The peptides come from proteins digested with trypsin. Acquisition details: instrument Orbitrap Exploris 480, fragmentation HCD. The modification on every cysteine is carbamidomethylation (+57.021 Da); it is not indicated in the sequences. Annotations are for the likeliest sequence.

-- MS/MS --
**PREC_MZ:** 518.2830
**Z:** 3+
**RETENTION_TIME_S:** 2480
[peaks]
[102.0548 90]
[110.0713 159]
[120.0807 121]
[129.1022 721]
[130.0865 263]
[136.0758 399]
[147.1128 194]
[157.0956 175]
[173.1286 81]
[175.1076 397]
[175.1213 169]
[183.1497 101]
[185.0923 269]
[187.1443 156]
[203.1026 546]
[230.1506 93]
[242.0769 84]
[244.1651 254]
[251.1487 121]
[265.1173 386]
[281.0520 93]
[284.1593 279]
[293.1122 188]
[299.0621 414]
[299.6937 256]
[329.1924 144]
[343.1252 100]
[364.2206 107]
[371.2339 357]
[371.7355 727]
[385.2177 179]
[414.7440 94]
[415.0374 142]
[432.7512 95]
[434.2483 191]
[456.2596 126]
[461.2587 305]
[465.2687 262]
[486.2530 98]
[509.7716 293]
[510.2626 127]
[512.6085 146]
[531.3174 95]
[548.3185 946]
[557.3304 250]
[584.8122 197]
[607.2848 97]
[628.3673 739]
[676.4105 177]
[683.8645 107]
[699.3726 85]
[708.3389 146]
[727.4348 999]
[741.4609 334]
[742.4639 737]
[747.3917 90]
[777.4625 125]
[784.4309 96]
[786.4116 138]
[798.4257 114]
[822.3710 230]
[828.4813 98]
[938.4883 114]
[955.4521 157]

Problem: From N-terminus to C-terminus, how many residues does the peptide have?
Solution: 15 residues long.

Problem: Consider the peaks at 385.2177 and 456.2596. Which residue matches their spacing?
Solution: Taking the difference yields 71.0419, in agreement with alanine (A), residue mass 71.0371.

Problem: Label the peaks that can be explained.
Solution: 727.4348 [y(6)], 299.6937 [y(5) 2+], 584.8122 [y(12) 2+], 385.2177 [b(3)], 175.1213 [y(1)], 955.4521 [b(10)], 512.6085 [prec-NH3 3+], 329.1924 [y(3)], 510.2626 [b(5)-NH3], 456.2596 [b(4)], 938.4883 [y(9)-NH3], 364.2206 [y(6) 2+], 784.4309 [y(7)], 102.0548 [imm E]

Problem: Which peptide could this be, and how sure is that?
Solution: RLDAAAGNGELRPGR
P(correct): 0.99

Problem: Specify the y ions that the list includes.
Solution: y1, y3, y5, y6, y7 and y12.

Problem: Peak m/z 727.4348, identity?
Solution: Ion y(6) is the peak at m/z 727.4348: the last 6 residues (ELRPGR), charge 1+.

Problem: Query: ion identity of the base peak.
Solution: m/z 727.4348 = y(6); the last 6 residues (ELRPGR), charge 1+.